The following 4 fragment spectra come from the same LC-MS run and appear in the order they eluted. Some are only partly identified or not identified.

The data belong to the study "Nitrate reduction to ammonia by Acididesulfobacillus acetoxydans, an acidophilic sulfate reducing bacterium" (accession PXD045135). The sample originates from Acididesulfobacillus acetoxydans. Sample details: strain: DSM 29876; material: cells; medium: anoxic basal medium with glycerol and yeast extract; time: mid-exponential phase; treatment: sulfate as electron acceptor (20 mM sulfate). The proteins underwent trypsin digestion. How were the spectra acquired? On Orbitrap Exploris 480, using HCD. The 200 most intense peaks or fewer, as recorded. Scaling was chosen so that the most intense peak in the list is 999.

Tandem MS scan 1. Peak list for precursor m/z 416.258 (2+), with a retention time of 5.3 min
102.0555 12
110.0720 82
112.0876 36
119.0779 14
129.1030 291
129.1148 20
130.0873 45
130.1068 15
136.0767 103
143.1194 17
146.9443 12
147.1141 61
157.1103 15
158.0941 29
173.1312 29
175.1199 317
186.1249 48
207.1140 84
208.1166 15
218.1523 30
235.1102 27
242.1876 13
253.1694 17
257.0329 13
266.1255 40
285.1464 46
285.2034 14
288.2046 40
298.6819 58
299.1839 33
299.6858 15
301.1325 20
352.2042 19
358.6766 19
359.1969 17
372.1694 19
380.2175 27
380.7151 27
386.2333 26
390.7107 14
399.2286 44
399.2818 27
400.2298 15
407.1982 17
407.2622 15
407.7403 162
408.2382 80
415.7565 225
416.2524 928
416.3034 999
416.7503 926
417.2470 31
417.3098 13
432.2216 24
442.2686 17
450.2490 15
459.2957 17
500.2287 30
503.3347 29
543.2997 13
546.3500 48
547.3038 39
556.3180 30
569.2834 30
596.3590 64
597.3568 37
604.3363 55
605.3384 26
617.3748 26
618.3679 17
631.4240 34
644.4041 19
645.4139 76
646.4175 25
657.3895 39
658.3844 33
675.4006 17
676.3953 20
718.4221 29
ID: unidentified
Measured neutral mass: 830.501 Da

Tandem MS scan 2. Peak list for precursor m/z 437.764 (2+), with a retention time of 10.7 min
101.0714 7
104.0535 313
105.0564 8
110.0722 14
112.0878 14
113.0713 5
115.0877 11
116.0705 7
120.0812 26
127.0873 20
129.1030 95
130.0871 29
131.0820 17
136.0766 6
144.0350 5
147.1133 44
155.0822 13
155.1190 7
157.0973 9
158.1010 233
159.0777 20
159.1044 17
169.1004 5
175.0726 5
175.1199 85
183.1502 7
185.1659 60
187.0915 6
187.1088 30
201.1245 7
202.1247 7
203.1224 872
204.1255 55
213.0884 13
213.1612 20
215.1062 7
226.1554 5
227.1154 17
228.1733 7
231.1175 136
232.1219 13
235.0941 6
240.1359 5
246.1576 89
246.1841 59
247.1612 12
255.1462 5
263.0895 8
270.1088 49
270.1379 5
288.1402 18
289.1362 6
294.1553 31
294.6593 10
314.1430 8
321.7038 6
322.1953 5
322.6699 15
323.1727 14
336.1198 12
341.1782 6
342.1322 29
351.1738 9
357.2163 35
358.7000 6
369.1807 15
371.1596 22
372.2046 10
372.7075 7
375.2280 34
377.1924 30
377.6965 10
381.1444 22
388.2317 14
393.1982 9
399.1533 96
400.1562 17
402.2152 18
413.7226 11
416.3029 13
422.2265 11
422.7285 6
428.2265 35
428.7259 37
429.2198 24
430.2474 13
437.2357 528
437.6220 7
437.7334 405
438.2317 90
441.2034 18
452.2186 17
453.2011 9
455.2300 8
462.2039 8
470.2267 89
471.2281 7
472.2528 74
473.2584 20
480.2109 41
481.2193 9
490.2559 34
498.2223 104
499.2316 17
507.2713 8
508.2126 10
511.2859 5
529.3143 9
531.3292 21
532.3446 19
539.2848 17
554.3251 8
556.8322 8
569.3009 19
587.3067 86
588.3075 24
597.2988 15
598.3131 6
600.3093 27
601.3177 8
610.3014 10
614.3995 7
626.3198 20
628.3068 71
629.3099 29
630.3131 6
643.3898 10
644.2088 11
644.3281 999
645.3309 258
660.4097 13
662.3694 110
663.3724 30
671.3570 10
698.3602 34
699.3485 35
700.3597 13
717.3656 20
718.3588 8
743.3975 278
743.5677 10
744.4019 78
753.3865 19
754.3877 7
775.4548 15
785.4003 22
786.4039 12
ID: VIMDKIR
Probability correct: 0.80
Measured neutral mass: 873.513 Da
Peak annotations: M immonium 104.05, M immonium isotope 105.06, R-NH3 immonium 112.09, y1 175.12, a2 185.17, b2 213.16, y6²⁺ 388.23, y3 416.30, y4 531.33, y5 662.37, y5 isotope 663.37, y6 775.45
Probably mixed in: MVGPDEVK/2 at m/z 437.72, with y1 147.11, b2 231.12, y2 246.18, b3 288.14, y3 375.23, y4 490.26, y5 587.31, y6 644.33, y7 743.40

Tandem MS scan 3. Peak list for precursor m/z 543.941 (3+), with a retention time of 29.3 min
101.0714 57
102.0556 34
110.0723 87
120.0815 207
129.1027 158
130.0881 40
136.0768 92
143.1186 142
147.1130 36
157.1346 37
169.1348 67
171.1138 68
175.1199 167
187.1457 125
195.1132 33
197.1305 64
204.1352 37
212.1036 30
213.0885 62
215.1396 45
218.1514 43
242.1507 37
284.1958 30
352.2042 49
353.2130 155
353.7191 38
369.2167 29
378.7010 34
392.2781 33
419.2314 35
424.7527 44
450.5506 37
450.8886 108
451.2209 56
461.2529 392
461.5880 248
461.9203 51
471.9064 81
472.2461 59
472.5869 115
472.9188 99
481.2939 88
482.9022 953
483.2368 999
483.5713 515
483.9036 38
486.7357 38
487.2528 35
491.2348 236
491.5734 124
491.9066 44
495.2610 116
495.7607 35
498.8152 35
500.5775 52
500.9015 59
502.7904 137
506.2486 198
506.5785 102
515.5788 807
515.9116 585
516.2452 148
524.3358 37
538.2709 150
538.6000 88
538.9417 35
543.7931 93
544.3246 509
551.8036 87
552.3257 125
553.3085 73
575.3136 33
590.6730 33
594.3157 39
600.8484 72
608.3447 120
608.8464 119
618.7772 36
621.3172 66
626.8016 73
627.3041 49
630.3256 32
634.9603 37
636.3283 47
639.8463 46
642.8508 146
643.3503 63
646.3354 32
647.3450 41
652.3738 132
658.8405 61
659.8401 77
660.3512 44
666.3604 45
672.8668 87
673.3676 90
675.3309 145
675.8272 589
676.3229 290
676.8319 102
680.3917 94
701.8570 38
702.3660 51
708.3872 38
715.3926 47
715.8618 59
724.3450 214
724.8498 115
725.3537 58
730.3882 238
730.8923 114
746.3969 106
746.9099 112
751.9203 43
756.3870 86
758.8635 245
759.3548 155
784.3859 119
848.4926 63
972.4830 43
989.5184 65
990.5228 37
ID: unassigned
Measured neutral mass: 1628.801 Da

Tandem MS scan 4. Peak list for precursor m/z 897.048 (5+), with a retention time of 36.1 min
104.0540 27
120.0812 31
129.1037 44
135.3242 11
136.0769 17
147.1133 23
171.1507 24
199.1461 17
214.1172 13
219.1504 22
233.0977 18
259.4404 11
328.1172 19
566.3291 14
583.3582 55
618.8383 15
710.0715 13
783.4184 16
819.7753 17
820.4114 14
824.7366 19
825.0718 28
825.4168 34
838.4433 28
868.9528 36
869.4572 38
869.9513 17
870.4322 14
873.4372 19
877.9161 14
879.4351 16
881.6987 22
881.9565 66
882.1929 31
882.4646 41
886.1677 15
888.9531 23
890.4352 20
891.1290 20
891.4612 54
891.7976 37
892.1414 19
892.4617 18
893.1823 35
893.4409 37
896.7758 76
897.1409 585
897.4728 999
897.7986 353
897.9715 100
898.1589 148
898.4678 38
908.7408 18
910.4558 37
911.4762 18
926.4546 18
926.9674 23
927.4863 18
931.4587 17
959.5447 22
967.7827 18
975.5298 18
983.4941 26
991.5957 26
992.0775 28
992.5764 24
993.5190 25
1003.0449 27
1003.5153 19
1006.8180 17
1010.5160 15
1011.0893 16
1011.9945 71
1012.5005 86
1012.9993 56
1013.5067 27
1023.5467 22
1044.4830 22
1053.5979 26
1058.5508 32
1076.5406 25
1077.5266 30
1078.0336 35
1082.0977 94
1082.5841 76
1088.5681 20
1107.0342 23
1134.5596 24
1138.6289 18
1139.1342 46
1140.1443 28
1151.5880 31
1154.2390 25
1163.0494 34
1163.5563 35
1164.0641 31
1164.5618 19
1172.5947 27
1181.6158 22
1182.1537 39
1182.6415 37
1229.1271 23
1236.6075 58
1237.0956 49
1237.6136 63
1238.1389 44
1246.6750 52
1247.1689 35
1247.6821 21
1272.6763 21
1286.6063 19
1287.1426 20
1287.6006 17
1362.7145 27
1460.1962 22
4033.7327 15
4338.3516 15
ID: unknown
Measured neutral mass: 4480.204 Da